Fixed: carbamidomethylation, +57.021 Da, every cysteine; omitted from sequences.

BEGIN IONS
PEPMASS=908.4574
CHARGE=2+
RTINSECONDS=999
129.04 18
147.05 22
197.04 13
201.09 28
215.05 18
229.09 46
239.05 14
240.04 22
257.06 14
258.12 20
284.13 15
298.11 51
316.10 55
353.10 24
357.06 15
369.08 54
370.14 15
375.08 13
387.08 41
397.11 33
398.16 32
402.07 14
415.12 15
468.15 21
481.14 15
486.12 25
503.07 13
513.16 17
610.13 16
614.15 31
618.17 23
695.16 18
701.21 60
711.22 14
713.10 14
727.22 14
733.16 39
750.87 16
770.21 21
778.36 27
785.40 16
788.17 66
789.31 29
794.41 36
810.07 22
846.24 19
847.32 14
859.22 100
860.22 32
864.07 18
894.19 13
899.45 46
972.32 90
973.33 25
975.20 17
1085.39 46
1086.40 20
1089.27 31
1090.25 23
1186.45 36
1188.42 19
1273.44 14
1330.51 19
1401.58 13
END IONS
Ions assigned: 147.05 y1+, 284.13 y2+, 513.16 y4+, 614.15 y5+, 701.21 y6+, 788.17 y7+, 859.22 y8+, 972.32 y9+, 1085.39 y10+, 1186.45 y11+, 1273.44 y12+, 1330.51 y13+, 1401.58 y14+, 750.87 y15++, 794.41 y16++, 229.09 b2+, 316.10 b3+, 415.12 b4+, 486.12 b5+, 129.04 y1-H2O+, 770.21 y7-H2O+, 785.40 y16-H2O++, 397.11 b4-H2O+, 468.15 b5-H2O+, 201.09 a2+, 387.08 a4+, 899.45 prec-H2O++, 789.31 y7+ isotope, 860.22 y8+ isotope, 973.33 y9+ isotope, 1086.40 y10+ isotope
Matches:
1. VESVAGSTLLASSTDNHK - 0.99
Elemental formula: C75H126N22O30 | Calculated monoisotopic mass: 1814.9010 Da | Cleavages seen: 15 of 17 | From protein: GEO08380p1 (RPA3, Q9VYW3) | Protein's organism: Drosophila melanogaster | Measured neutral mass: 1814.900 Da

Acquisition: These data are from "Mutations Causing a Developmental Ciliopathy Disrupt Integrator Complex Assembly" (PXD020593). The study's record names Drosophila melanogaster and Homo sapiens. Conditions of this sample: strain: S2. For digestion, trypsin was used. Instrument used: Orbitrap Fusion. Expect fragment mass errors of up to 0.5 m/z.